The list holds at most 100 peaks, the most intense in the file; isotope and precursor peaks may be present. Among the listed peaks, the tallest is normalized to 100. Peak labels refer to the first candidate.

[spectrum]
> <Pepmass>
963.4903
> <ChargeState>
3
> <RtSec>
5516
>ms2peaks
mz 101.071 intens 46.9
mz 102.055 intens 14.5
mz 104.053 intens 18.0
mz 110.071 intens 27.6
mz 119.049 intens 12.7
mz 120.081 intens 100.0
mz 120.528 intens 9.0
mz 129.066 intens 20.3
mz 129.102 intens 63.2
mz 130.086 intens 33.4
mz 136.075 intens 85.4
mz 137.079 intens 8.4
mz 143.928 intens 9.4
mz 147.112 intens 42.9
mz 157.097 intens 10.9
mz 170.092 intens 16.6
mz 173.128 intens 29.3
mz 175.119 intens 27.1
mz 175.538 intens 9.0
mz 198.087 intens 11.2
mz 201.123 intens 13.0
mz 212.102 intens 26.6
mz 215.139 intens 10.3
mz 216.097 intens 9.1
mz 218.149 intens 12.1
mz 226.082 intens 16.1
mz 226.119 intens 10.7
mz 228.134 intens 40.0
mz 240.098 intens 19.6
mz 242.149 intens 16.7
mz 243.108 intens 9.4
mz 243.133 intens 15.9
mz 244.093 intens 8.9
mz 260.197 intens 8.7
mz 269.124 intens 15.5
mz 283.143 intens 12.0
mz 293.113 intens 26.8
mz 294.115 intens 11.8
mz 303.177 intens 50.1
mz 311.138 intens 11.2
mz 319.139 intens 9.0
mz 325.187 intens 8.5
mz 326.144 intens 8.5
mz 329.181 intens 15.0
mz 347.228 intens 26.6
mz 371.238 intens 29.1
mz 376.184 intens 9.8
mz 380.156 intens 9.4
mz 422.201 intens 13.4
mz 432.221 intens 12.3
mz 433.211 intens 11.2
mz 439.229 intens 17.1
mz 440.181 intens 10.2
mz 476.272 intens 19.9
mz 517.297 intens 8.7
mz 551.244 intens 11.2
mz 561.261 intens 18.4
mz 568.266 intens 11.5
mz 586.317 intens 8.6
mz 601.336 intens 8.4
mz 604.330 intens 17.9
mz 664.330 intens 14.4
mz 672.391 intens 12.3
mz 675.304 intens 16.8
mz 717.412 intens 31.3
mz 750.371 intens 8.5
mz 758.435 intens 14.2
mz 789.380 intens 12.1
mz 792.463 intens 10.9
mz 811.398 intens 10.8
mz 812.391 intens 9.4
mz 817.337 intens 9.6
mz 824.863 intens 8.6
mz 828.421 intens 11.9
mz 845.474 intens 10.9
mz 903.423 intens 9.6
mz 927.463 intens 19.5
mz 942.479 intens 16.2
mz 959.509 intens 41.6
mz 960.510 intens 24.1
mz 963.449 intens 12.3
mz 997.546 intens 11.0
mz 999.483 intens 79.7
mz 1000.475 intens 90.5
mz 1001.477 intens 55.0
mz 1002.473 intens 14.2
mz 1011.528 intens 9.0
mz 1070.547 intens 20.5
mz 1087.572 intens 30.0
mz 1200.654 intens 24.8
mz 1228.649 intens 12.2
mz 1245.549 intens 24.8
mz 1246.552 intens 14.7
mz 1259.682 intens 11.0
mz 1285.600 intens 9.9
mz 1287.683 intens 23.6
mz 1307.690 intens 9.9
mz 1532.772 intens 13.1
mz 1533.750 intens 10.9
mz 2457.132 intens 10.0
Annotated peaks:
147.112 y1 +K
260.197 y2 +L
347.228 y3 +S
476.272 y4 +E
604.330 y5 +Q
717.412 y6 +L
845.474 y7 +Q
959.509 y8 +N
1087.572 y9 +Q
1200.654 y10 +L
1287.683 y11 +S
1532.772 y13 +NM
212.102 b3 +GPG
326.144 b4 +N
439.229 b5 +L
568.266 b6 +E
828.421 b8 +LF
129.102 y1-H2O
130.086 y1-NH3
586.317 y5-H2O
942.479 y8-NH3
1070.547 y9-NH3
422.201 b5-NH3
551.244 b6-NH3
664.330 b7-NH3
811.398 b8-NH3
269.124 int. PGN
329.181 int. SLQ
101.071 imm Q
102.055 imm E
104.053 imm M
120.081 imm F
960.510 y8+i
Candidate: GPGNLELFSLQSLNMSLQNQLQESLK, probability 90%
Modified residues: none | Elemental formula: C125H206N34O42S | Monoisotopic mass: 2887.4750 Da | Share of listed intensity explained: 40% | Cleavages seen: 17 of 25 | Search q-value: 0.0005 | From protein: Coiled-coil domain-containing protein 14 (Ccdc14, Q8K2J4) | Location: 504-529 | Organism: Mus musculus | Measured neutral mass: 2887.449 Da | Order taken from the database: G1-G3, L7-F8, S9-L13, N14-M15

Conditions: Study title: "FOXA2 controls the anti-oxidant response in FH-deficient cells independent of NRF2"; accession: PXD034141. Sample origin: Mus musculus. Conditions of this sample: strain: Fh1fl/fl cell line; material: cells; genotype: wild type (Fh1 floxed); time: 48 hours culture; extract: RIME immunoprecipitation, on-bead tryptic digest. Enzymatic digestion was performed using trypsin. Instrument and fragmentation method: Q Exactive HF, HCD.